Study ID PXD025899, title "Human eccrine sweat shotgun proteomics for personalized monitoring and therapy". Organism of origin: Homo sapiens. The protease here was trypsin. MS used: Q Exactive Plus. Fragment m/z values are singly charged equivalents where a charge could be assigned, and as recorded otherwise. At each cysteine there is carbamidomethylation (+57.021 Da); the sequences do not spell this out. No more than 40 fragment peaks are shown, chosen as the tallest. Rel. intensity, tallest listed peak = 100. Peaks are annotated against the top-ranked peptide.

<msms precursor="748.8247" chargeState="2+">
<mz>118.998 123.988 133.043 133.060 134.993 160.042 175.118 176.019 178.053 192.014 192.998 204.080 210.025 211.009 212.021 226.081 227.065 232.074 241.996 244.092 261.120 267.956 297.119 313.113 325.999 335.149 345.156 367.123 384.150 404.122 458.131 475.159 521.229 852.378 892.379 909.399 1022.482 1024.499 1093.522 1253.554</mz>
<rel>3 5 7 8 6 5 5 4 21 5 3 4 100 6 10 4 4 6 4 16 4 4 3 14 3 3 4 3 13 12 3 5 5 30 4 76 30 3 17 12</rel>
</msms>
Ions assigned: 909.399 = y7; 852.378 = y6; 1022.482 = y8; 1093.522 = y9; 244.092 = b2; 404.122 = b3; 1253.554 = y10; 133.043 = imm. C(cam); 232.074 = internal-CA; 475.159 = b4; 521.229 = y3; 175.118 = y1; 892.379 = y7-NH3; 345.156 = internal-CAL; 227.065 = b2-NH3; 204.080 = internal-CA-CO; 226.081 = b2-H2O; 458.131 = b4-NH3; 335.149 = y2
Proposed sequence: DQCALGPSFWCR
Estimated probability: 99%
Could also be: n/a
Mods: only the fixed ones
Calculated mass: 1495.6337 Da
Precursor error: +0.8 ppm
Bond coverage: 8 of 11
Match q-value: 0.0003
Observed mass: 1495.635 Da
Order not shown by the fragments: D1-Q2, P7-F9